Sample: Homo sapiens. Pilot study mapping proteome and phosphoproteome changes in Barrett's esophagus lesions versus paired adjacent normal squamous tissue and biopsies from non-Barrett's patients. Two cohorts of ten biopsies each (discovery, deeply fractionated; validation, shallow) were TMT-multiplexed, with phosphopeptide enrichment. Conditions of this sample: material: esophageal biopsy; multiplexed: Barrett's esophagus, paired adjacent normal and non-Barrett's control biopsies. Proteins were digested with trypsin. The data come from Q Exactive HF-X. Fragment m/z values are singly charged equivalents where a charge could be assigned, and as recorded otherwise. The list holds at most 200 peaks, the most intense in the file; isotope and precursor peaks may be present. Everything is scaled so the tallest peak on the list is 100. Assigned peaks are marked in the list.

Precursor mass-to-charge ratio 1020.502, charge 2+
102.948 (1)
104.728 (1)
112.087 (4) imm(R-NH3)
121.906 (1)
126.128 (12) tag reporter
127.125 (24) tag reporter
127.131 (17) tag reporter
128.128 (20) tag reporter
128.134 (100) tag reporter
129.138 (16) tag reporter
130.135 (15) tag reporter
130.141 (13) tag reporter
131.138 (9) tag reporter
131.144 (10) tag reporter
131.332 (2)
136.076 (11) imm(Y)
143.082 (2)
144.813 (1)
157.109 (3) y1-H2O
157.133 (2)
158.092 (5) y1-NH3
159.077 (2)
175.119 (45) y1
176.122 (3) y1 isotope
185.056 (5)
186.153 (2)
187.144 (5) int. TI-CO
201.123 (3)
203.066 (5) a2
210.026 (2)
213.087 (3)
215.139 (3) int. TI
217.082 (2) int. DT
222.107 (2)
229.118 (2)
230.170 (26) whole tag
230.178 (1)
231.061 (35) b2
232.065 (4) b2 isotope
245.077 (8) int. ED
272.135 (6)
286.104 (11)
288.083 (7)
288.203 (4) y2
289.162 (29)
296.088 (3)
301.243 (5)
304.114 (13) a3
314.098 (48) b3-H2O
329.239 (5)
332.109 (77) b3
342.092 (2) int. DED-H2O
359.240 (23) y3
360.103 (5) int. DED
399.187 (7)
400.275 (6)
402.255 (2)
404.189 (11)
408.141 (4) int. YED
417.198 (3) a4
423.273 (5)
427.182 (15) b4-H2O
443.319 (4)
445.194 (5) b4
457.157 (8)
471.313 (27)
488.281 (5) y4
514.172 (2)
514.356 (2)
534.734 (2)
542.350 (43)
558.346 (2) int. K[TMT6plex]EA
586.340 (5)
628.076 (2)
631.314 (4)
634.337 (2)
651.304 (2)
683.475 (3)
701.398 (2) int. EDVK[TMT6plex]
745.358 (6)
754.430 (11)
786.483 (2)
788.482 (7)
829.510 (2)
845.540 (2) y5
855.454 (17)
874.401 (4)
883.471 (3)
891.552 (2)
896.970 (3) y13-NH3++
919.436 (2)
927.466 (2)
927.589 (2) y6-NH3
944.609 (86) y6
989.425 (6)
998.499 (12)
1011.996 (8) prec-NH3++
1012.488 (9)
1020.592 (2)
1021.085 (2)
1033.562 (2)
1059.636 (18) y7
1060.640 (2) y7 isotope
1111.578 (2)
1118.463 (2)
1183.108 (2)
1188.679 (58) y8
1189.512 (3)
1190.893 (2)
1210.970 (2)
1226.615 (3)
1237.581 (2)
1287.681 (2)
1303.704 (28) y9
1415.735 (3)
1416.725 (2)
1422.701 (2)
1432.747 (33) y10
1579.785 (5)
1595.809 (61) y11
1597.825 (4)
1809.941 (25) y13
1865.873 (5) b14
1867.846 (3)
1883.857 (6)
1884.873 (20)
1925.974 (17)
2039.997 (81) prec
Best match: DDTIYEDEDVK[TMT6plex]EAIR (99%)
Modified residues: a TMT 6/10/11-plex tag on K11; Formula: C84[13C]4H139N20[15N]O34; Theoretical neutral mass: 2038.9898 Da; Explained intensity: 72%; Backbone bonds with an ion: 13 of 14; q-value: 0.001; Source protein: Cytochrome b-c1 complex subunit 7 (UQCRB, P14927); Species: Homo sapiens; Residues whose order the peaks leave open: none